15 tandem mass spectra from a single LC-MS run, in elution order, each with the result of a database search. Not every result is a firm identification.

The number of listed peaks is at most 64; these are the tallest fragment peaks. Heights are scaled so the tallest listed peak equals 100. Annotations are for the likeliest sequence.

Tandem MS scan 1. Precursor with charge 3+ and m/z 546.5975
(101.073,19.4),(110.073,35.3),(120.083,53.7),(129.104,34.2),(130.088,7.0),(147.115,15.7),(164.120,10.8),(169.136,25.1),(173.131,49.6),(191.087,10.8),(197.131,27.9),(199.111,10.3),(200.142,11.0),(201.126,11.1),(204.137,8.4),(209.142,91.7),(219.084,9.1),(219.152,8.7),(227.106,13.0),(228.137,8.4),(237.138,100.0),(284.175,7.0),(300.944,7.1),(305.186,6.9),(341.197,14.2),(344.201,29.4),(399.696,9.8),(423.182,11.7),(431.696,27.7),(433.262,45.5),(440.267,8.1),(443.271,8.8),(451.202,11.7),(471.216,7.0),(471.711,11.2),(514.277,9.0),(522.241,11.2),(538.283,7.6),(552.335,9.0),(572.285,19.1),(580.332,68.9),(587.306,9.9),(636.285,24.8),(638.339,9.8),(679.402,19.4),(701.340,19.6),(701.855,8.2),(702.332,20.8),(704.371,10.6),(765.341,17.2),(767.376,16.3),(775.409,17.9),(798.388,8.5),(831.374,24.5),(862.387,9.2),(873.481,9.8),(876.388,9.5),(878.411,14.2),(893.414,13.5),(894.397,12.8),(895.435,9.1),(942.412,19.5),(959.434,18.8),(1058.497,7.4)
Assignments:
120.08  immonium F
200.14  b2+
399.70  y7-CH4SO++
423.18  y7-NH3++
431.70  y7++
451.20  y3+
522.24  y4+
572.29  y5-CH4SO+
636.29  y5+
704.37  b6+
775.41  b7+
798.39  y7-CH4SO+
862.39  y7+
Suggested sequence: AKEFLDAPENAEM[+15.9949]R selected as M+1
ID confidence: likely
Neutral mass: 1636.771 Da (M+1 peak)

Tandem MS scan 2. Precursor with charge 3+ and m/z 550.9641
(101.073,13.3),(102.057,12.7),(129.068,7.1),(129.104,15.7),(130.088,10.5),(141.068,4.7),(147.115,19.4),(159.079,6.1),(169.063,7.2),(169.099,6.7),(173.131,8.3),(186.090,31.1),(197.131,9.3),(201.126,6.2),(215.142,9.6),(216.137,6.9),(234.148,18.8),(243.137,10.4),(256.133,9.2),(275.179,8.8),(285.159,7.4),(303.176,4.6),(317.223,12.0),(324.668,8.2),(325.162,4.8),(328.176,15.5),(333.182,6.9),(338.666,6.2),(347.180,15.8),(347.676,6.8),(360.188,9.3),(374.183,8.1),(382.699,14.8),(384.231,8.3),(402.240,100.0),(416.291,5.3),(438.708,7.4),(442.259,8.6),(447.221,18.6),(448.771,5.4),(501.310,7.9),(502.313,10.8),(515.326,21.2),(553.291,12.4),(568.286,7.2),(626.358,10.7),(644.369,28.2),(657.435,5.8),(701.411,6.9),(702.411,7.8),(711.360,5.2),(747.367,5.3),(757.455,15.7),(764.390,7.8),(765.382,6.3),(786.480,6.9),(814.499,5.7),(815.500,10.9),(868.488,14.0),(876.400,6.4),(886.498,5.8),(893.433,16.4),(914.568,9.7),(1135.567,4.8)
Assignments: none made
Suggested sequence: no reliable match
Neutral mass: 1649.870 Da

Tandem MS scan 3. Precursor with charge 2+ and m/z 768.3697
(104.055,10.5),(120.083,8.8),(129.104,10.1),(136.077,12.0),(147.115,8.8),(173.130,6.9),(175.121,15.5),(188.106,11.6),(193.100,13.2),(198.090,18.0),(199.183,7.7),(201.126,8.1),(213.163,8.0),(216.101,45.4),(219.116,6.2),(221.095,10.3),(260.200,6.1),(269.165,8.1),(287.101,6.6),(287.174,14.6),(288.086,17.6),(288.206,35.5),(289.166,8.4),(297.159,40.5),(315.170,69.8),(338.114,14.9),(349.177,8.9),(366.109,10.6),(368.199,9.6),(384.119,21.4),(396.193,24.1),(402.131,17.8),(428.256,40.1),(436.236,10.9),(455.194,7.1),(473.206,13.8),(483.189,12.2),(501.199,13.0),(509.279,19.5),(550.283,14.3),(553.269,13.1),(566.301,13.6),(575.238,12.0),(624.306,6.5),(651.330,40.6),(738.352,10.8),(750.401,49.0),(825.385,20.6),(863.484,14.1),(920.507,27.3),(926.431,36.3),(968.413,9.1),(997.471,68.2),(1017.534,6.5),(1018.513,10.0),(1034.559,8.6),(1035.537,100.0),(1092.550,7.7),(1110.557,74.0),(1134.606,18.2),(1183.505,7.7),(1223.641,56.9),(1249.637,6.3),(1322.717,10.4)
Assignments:
120.08  immonium F
175.12  y1+
287.10  b4+
288.09  int N[+0.9840]GD
289.17  y2+
384.12  b5-H2O+
402.13  b5+
436.24  y3+
473.21  a6+
483.19  b6-H2O+
501.20  b6+
1017.53  y9-H2O+
1018.51  y9-NH3+
1035.54  y9+
1134.61  y10+
1249.64  y11+
Suggested sequence: GGN[+0.9840]GDVNGIVTDFNR
ID confidence: very likely
Formula: C63H98N20O25 | Neutral mass: 1534.725 Da | Residues the ladder does not order: G1-G4, N7-D12

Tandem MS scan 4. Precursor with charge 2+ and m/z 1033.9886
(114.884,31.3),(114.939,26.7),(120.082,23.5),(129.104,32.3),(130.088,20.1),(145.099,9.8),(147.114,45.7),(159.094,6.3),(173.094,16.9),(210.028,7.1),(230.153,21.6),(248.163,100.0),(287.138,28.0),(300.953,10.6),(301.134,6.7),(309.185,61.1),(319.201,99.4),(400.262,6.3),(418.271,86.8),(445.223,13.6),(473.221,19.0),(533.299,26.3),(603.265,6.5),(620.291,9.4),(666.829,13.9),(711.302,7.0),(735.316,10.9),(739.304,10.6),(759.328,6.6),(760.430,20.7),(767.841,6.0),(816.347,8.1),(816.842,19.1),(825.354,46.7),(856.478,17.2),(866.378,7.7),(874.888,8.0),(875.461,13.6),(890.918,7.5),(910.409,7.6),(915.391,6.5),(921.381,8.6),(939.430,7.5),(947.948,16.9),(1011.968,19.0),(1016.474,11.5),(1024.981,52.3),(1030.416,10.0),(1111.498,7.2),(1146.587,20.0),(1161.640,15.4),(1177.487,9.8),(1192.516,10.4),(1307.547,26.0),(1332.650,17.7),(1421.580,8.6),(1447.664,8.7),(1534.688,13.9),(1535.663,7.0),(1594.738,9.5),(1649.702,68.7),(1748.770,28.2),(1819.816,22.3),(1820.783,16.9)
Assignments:
120.08  immonium F
129.10  y1-H2O+
130.09  y1-NH3+
145.10  a2+
147.11  y1+
159.09  immonium W
173.09  b2+
230.15  y2-H2O+
248.16  y2+
287.14  b3+
301.13  int NW
319.20  y3+
400.26  y4-H2O+
418.27  y4+
445.22  a4+
473.22  b4+
533.30  y5+
603.27  b5-NH3+
620.29  b5+
666.83  y12++
711.30  b12++
735.32  b6+
759.33  b13-NH3++
760.43  y7+
767.84  b13++
816.35  b14-H2O++
816.84  b14-NH3++
825.35  b14++
866.38  b15-NH3++
874.89  b15++
875.46  y8+
890.92  y15++
910.41  b16++
921.38  b8+
939.43  y16-NH3++
947.95  y16++
1024.98  precursor-H2O++
1146.59  y10+
1192.52  b10+
1307.55  b11+
1332.65  y12+
1421.58  b12+
1534.69  b13+
1594.74  y14+
1649.70  b14+
1748.77  b15+
1819.82  b16+
Suggested sequence: TANWFDADRDDNLDVATK
ID confidence: near certain
Formula: C88H131N25O33 | Protein's organism: Leuconostoc gelidum | Neutral mass: 2065.963 Da | Residues the ladder does not order: T1-A2, A7-D8, R9-D10

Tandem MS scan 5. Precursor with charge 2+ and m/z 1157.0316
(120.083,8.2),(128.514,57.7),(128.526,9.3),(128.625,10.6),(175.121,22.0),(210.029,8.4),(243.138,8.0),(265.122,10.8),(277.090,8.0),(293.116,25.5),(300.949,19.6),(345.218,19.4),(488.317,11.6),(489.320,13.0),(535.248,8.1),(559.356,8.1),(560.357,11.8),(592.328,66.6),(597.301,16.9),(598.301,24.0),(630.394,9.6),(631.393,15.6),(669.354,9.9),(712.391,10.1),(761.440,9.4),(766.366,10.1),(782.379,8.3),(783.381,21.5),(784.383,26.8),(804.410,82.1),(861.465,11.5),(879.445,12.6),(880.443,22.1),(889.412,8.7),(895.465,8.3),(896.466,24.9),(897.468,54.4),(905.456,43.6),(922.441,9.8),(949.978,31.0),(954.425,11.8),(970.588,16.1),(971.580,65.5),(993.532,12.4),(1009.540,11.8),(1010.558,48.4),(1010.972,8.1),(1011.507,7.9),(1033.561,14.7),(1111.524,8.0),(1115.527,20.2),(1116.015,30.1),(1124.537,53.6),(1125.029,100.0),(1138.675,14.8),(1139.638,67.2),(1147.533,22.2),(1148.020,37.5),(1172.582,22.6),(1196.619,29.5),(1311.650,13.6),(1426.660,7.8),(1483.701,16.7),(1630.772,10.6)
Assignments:
120.08  immonium F
175.12  y1+
265.12  a2+
293.12  b2+
535.25  b4+
592.33  y5+
804.41  y7+
889.41  y15++
905.46  y8+
1033.56  y9+
1147.53  precursor-H2O++
1148.02  precursor-NH3++
1196.62  y10+
1311.65  y11+
1483.70  y13+
1630.77  y14+
Suggested sequence: EYIEM[+15.9949]FGDDYKTPDGFNVR selected as M+1
ID confidence: near certain
Formula: C103H146N24O35S | Neutral mass: 2312.049 Da (M+1 peak) | Residues the ladder does not order: E1-Y2, I3-E4, G7-D8, P13-D14, G15-V18

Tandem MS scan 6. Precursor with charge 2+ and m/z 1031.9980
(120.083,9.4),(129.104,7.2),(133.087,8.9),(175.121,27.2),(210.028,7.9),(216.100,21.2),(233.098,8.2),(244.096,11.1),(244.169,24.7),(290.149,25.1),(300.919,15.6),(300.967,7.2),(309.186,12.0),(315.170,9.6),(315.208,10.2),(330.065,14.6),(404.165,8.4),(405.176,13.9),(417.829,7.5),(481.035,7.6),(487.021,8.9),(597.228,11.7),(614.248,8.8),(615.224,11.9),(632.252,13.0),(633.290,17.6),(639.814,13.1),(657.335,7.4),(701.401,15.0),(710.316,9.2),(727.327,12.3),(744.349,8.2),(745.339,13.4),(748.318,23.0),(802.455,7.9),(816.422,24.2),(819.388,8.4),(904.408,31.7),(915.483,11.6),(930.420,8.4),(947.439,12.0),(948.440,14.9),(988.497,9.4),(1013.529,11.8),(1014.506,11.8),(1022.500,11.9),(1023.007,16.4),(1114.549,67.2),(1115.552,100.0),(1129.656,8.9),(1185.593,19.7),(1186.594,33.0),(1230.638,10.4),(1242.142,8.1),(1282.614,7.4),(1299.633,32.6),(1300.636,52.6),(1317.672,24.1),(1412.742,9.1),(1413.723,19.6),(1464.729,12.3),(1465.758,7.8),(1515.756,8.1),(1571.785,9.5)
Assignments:
175.12  y1+
233.10  b2+
290.15  y2+
404.17  b4+
405.18  y3+
633.29  y5+
744.35  b8-H2O+
748.32  y6+
904.41  y8+
930.42  b10-NH3+
947.44  b10+
948.44  b10+ M+1
1114.55  y10+
1115.55  y10+ M+1
1185.59  y11+
1186.59  y11+ M+1
1282.61  y12-NH3+
1299.63  y12+
1300.64  y12+ M+1
Suggested sequence: MTGNSGTINAPIGVDLDDDR selected as M+2
ID confidence: near certain
Formula: C83H137N25O34S | Neutral mass: 2061.981 Da (M+2 peak) | Residues the ladder does not order: M1-T2, G3-N4, S5-I8, P11-I12, G13-V14, L16-D17

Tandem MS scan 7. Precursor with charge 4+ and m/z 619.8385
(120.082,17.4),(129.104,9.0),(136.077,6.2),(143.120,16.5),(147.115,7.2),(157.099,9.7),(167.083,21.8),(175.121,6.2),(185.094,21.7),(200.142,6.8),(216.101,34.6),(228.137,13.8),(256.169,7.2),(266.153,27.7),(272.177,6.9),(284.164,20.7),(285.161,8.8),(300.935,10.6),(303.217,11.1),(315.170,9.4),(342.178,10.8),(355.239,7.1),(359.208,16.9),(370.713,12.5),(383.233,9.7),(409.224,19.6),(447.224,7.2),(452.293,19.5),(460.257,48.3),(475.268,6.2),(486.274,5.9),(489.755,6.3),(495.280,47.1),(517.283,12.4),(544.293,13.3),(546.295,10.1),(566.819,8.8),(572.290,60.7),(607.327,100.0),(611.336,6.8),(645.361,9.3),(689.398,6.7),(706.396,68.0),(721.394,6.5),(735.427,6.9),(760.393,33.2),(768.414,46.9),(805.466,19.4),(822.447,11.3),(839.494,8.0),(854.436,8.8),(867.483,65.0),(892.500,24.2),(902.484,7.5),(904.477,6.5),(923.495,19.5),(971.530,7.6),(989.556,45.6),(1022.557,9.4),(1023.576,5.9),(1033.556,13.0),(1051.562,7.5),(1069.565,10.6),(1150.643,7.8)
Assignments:
120.08  immonium F
136.08  immonium Y
175.12  y1+
200.14  a2+
228.14  b2+
303.22  y2+
342.18  b3+
359.21  y6-H2O++
475.27  y4+
735.43  y6+
768.41  y13++
854.44  y15++
923.50  b9-NH3+
1023.58  b10-H2O+
Suggested sequence: LNNILTVGDTHYTNLAFLGDKR selected as M+1
ID confidence: likely
Neutral mass: 2475.325 Da (M+1 peak)

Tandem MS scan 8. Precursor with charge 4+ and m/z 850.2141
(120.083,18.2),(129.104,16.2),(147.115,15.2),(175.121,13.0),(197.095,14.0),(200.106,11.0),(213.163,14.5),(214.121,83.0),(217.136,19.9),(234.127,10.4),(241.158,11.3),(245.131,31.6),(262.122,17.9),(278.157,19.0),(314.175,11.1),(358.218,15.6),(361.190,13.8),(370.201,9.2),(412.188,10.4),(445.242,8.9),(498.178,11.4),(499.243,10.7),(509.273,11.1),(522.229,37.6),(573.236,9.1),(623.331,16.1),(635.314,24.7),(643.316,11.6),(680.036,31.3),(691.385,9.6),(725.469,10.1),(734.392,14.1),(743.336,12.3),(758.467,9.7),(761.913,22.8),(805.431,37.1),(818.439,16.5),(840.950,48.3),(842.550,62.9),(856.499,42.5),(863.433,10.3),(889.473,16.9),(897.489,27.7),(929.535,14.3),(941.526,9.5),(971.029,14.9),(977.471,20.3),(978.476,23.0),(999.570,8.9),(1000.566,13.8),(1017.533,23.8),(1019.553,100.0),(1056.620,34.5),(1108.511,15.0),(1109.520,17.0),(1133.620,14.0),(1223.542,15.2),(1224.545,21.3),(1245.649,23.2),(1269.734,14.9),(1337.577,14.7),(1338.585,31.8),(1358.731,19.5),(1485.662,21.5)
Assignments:
120.08  immonium F
175.12  y1+
245.13  y2-NH3+
358.22  y3-NH3+
412.19  int EQGP
445.24  b9++
509.27  b10++
623.33  b12++
680.04  y19+++
691.39  y6+
761.91  y14++
805.43  y15++
818.44  b8+
840.95  y16++
889.47  b9+
897.49  y17++
941.53  y8+
971.03  y18++
1017.53  b10+
1019.55  y19++
1133.62  y21++
1245.65  b12+
1358.73  b13+
Suggested sequence: KTLSSATEAQIDLPFIASGEQGPLHLQTSLSR selected as M+2
ID confidence: very likely
Formula: C148H243N41O50 | Neutral mass: 3396.827 Da (M+2 peak) | Residues the ladder does not order: K1-E8, G19-L24, H25-L26, Q27-S31

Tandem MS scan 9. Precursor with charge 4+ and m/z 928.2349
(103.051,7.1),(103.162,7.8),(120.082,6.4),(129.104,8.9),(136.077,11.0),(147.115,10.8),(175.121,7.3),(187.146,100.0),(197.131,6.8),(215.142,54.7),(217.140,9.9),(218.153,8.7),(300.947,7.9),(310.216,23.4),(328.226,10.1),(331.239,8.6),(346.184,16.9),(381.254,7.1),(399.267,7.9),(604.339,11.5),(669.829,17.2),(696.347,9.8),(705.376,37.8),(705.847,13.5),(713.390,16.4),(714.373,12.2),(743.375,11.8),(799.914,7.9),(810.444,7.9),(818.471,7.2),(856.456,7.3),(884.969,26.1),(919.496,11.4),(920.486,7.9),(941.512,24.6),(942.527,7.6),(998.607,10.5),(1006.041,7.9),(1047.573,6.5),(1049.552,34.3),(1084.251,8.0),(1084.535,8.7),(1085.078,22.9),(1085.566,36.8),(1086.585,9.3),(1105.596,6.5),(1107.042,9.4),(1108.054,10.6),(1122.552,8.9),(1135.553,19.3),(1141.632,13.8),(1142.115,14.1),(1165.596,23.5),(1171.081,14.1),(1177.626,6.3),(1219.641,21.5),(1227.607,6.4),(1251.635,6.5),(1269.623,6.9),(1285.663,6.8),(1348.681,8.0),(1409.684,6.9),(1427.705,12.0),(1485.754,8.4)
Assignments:
129.10  y1-H2O+
147.12  y1+
187.15  a2+
197.13  b2-H2O+
215.14  b2+
218.15  y2+
331.24  y3+
346.18  b3+
604.34  y6+
669.83  b13-H2O++
743.38  y14++
799.91  y15++
818.47  y8+
856.46  y16++
884.97  y17++
941.51  y18++
1006.04  y19++
1047.57  y10+
1049.55  y20++
1085.08  y21++
1165.60  y34+++
1219.64  y12+
1269.62  b12+
1348.68  y13+
1409.68  b14-H2O+
1427.71  b14+
1485.75  y14+
Suggested sequence: TIMITGDHVETASAIASEIGILHEGDQTITGSELAK selected as M+1
ID confidence: near certain
Formula: C158H262N42O58S | Neutral mass: 3708.910 Da (M+1 peak) | Residues the ladder does not order: T1-I2, I4-A12, S13-A14, G25-D26, Q27-T28, I29-T30, G31-E33

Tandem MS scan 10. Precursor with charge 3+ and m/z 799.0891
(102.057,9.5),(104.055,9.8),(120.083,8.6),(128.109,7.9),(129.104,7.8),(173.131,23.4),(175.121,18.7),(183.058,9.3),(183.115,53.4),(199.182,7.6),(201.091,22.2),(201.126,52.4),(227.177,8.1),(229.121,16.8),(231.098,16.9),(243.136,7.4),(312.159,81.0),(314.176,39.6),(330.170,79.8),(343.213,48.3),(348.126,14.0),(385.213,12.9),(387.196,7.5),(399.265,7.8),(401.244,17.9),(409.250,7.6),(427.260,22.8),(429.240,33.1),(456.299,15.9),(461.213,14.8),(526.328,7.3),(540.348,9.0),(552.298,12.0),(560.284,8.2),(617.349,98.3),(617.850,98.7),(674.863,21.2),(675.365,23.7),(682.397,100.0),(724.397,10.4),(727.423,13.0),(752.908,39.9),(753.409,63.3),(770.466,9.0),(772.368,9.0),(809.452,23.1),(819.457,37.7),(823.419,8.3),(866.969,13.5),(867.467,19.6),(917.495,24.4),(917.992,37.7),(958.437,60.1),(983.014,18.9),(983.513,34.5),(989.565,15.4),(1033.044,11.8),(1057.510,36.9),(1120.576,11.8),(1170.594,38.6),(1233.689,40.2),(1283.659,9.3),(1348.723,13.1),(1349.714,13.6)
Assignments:
102.06  immonium E
104.06  immonium M
120.08  immonium F
173.13  a2+
175.12  y1+
183.12  b2-H2O+
201.13  b2+
229.12  int EV
243.14  int EI
312.16  b3-H2O+
330.17  b3+
343.21  y3+
348.13  int MTD
385.21  int DLGV
387.20  int TDLG
401.24  a4+
429.24  b4+
456.30  y4+
461.21  int TEVM
552.30  int PFGLH
560.28  b5+
617.35  y11++
617.85  y11++ M+1
674.86  y12++
675.37  y12++ M+1
682.40  y6+
724.40  y13++
752.91  y14++
753.41  y14++ M+1
809.45  y15++
819.46  y7+
866.97  y16++
867.47  y16++ M+1
917.50  y17++
917.99  y17++ M+1
983.01  y18++
983.51  y18++ M+1
989.57  y9+
1233.69  y11+
1348.72  y12+
Suggested sequence: VTEVMTDLGVDPFGLHPEIPAR selected as M+2
ID confidence: near certain
Formula: C107H169N27O33S | Protein's organism: Leuconostoc gelidum | Neutral mass: 2394.245 Da (M+2 peak) | Residues the ladder does not order: V1-T2, P12-F13, G14-L15, P17-E18, P20-A21

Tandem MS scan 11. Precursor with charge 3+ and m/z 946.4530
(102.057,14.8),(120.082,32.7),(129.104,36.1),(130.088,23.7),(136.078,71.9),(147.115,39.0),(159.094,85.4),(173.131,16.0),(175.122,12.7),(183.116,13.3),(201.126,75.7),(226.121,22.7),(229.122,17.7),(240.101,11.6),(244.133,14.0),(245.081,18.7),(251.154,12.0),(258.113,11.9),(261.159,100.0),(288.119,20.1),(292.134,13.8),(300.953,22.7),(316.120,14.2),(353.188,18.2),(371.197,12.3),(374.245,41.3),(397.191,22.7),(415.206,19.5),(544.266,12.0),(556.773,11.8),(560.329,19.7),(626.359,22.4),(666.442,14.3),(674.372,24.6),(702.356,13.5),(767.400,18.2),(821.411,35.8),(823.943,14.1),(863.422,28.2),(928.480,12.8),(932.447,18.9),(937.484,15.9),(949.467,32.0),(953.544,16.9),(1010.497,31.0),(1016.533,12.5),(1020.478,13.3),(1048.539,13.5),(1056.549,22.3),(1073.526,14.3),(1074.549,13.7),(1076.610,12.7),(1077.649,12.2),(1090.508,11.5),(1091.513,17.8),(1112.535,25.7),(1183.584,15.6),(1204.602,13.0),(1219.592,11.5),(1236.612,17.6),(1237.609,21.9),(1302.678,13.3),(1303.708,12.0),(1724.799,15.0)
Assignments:
102.06  a1+
120.08  immonium F
129.10  y1-H2O+
130.09  y1-NH3+
136.08  immonium Y
147.12  y1+
159.09  immonium W
201.13  a2+
229.12  b2+
244.13  y2-NH3+
245.08  int DE
261.16  y2+
292.13  int YQ
316.12  int ADE
374.25  y3+
397.19  b3-H2O+
415.21  b3+
544.27  b4-H2O+
556.77  y8++
560.33  y4+
674.37  y5+
821.41  y6+
932.45  y7-NH3+
949.47  y7+
1048.54  y8-CH4SO+
1073.53  b8+
1112.54  y8+
1183.58  y9+
1236.61  b9+
1237.61  b9+ M+1
Suggested sequence: EVWFLNHFYTADEAYQM[+15.9949]NWINK selected as M+2
ID confidence: near certain
Formula: C133H179N31O37S | Neutral mass: 2836.337 Da (M+2 peak) | Residues the ladder does not order: E1-V2, F4-F8, T10-E13

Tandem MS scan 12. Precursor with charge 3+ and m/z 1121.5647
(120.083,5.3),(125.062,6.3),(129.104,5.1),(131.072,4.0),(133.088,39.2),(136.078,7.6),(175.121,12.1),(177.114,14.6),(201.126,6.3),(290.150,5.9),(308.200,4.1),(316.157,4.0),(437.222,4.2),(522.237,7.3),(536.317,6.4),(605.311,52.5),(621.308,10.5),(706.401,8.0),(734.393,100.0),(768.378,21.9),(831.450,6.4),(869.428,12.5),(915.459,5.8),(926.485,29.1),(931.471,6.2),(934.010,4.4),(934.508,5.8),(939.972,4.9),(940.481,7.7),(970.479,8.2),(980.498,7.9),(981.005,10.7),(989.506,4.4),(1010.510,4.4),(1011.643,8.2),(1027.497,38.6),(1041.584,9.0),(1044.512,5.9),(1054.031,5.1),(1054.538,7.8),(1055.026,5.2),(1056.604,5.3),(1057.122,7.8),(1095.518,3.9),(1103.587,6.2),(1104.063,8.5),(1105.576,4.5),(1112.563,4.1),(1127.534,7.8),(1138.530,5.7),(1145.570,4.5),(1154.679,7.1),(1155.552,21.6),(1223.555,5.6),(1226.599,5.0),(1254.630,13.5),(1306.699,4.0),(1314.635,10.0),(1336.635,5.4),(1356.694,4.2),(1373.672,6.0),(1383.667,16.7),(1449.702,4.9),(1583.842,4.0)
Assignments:
120.08  immonium F
136.08  immonium Y
175.12  y1+
201.13  int TV
290.15  y2+
308.20  int LPP
316.16  int LDS
437.22  y3+
522.24  b4+
536.32  int PPLLD
605.31  y5+
621.31  b5+
706.40  a6+
734.39  b6+
768.38  y6+
831.45  b7+
869.43  y7+
939.97  b16++
940.48  b16++ M+1
970.48  y8+
980.50  b17-H2O++
981.01  b17-H2O++ M+1
989.51  b17++
1027.50  y9+
1041.58  b9+
1054.03  b18++
1054.54  b18++ M+1
1138.53  y10-NH3+
1154.68  b10+
1155.55  y10+
1254.63  y11+
1383.67  y12+
Suggested sequence: RSYDVLPPLLDSYEETVEVQGTTYPAFDR selected as M+2
ID confidence: near certain
Formula: C151H226N36O51 | Neutral mass: 3361.672 Da (M+2 peak) | Residues the ladder does not order: R1-D4, P8-L9, D11-T16, P25-A26

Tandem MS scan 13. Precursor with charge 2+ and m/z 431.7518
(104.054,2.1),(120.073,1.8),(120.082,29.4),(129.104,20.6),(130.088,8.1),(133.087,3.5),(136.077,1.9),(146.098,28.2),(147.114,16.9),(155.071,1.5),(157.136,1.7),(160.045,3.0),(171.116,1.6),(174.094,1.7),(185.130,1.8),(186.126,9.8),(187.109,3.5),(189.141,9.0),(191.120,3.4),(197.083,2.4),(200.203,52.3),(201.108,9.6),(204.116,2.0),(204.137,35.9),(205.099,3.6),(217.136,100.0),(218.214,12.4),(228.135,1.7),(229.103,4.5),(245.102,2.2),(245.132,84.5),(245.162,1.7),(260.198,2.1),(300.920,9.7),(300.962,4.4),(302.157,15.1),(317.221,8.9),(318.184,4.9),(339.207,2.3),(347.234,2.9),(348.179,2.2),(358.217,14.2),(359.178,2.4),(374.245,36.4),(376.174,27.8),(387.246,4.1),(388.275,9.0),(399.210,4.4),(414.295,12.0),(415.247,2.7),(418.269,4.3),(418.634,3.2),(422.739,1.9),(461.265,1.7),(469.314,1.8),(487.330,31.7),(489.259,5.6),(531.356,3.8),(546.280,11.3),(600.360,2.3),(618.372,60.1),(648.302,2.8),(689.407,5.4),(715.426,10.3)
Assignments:
104.05  immonium M
120.08  immonium F
129.10  y1-H2O+
130.09  y1-NH3+
146.10  a1+
147.11  y1+
171.12  int IG
174.09  b1+
186.13  y2-H2O+
187.11  y2-NH3+
204.14  y2+
217.14  a2+
228.14  int GLG
245.13  b2+
302.16  int MIG
317.22  y3+
348.18  a3+
374.25  y4+
376.17  b3+
461.27  a4+
487.33  y5+
489.26  b4+
546.28  b5+
618.37  y6+
689.41  y7+
Suggested sequence: [+26.0157]-FAMIGLGK
ID confidence: very likely
Protein's organism: Leuconostoc gelidum | Neutral mass: 861.489 Da | Residues the ladder does not order: none

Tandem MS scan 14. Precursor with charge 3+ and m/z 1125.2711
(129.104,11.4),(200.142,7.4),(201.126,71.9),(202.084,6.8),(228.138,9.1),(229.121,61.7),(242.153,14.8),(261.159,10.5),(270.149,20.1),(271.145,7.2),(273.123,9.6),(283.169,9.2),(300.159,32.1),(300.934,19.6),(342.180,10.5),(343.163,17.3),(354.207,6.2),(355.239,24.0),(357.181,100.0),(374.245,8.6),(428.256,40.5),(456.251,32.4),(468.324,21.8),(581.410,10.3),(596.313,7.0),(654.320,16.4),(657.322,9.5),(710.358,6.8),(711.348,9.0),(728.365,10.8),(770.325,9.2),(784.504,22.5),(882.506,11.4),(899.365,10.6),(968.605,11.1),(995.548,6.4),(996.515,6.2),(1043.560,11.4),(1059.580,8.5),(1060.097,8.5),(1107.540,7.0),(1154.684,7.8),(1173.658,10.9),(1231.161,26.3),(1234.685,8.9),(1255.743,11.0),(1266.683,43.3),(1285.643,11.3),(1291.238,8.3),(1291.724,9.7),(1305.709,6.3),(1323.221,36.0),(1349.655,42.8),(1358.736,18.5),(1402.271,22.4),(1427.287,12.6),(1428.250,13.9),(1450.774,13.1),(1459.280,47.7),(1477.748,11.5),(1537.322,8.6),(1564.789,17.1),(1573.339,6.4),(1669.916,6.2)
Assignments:
129.10  y1-H2O+
200.14  int NI-CO
201.13  a2+
202.08  int NS
228.14  int NI
229.12  b2+
242.15  int IAG
271.15  int GVN
273.12  int NSA
300.16  b3+
342.18  int AGVN
357.18  b4+
428.26  a5+
456.25  b5+
654.32  y6+
657.32  b7+
710.36  b8-H2O+
728.37  b8+
1059.58  y19++
1231.16  y22++
1234.69  y23-CH4SO++
1266.68  y23++
1323.22  y24++
1349.66  y12+
1358.74  y25++
1427.29  y27-CH4SO++
1450.77  y27-NH3++
1459.28  y27++
1477.75  y13+
1537.32  y29++
1564.79  y14+
Suggested sequence: DIAGVNSALADVETILLLSKPENQNISSSM[+15.9949]VK selected as M+1
ID confidence: very likely
Formula: C144H246N38O52S | Neutral mass: 3372.791 Da (M+1 peak) | Residues the ladder does not order: D1-I2, N6-S7, D11-E13, T14-L18, P21-I26, S27-K32

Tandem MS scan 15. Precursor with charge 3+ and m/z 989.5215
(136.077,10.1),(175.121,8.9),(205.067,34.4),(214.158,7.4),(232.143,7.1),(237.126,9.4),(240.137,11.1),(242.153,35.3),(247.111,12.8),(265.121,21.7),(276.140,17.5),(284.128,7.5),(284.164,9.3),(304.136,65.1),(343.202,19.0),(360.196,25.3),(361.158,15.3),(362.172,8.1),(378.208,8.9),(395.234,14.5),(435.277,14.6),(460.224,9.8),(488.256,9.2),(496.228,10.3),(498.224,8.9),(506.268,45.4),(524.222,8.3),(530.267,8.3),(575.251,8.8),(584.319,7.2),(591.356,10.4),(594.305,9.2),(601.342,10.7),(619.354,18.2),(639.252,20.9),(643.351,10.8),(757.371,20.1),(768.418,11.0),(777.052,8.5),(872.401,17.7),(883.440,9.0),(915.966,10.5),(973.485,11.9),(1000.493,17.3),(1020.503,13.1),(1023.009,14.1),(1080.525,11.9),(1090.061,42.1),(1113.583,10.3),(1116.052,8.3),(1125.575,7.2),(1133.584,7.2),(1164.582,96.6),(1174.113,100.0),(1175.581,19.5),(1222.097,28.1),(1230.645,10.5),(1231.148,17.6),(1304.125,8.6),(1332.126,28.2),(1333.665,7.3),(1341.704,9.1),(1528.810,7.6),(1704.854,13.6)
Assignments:
136.08  immonium Y
175.12  y1+
237.13  a2+
242.15  int IGA
247.11  b2-H2O+
265.12  b2+
343.20  int TLQ
360.20  b3-H2O+
378.21  b3+
435.28  y3+
488.26  b4-H2O+
506.27  b4+
530.27  int PAPTY
591.36  a5+
601.34  b5-H2O+
619.35  b5+
643.35  int PAPTYI
768.42  y6+
883.44  y7+
1020.50  y8+
1090.06  y19++
1125.58  y20++
1133.58  y9+
1174.11  y21++
1230.65  y22++
1231.15  y22++ M+1
1704.85  y15+
Suggested sequence: YTLQIPAPTYIGAENSLLHDAFDFLR selected as M+1
ID confidence: near certain
Formula: C138H205N33O40 | Protein's organism: Leuconostoc gelidum | Neutral mass: 2965.543 Da (M+1 peak) | Residues the ladder does not order: Y1-T2, P8-I11, G12-L17, A21-D23, F24-L25

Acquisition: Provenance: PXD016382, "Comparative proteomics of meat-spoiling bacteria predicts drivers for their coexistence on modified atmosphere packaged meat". Experimental condition: material: bacterial cells; medium: meat simulation medium; time: exponential growth phase. Protein digestion was performed with trypsin. Peptides were fragmented with HCD and the spectra were recorded on Q Exactive HF-X.